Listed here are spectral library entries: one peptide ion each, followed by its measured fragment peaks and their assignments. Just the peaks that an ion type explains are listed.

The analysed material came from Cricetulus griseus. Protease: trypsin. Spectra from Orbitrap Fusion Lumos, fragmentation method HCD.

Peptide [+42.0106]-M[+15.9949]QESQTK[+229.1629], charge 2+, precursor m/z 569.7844
162.0581 5 a1
190.0532 78 b1
212.1028 14 int QT-H2O
230.1135 15 int QT
230.1703 39 whole tag
240.0980 15 int QE-H2O
254.1133 9 b2-CH4SO
258.1083 25 int QE
318.1118 15 b2
376.2763 47 y1
459.3123 11 y2-H2O
466.2556 19 y6-H2O²⁺
477.3235 74 y2
588.3557 18 y3-NH3
605.3828 29 y3
675.3895 7 y4-NH3
692.4142 100 y4
803.4443 11 y5-H2O
821.4568 27 y5
932.4866 7 y6-NH3
949.5148 13 y6
Match confidence: very high

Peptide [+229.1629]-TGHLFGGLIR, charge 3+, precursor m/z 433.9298
120.0810 22 imm F
158.0926 6 y1-NH3
167.0929 3 int GH-CO
175.1192 28 y1
195.0878 1 int GH
199.1807 4 int LI-CO
205.0974 6 int FG
227.1757 2 int LI
228.1346 13 int GGL
230.1705 13 whole tag
233.1651 4 int LF-CO
261.1601 1 int LF
262.1190 23 int FGG
263.1531 23 b3²⁺
271.1768 16 y2-NH3
288.2035 4 y2
303.2234 6 a1
319.6953 2 b4²⁺
331.2186 19 b1
341.2191 3 int GGLI
360.2453 11 a2
370.2296 5 b2-H2O
375.2036 9 int LFGG
384.2614 3 y3-NH3
388.2397 100 b2
401.2874 2 y3
421.7398 1 b6²⁺
441.2822 3 y4-NH3
450.2507 1 b7²⁺
458.3086 7 y4
497.3043 60 a3
515.3310 49 y5
525.2991 73 b3
610.3881 2 a4
638.3829 3 b4
645.3726 4 y6-NH3
662.3987 54 y6
775.4827 10 y7
Match confidence: very high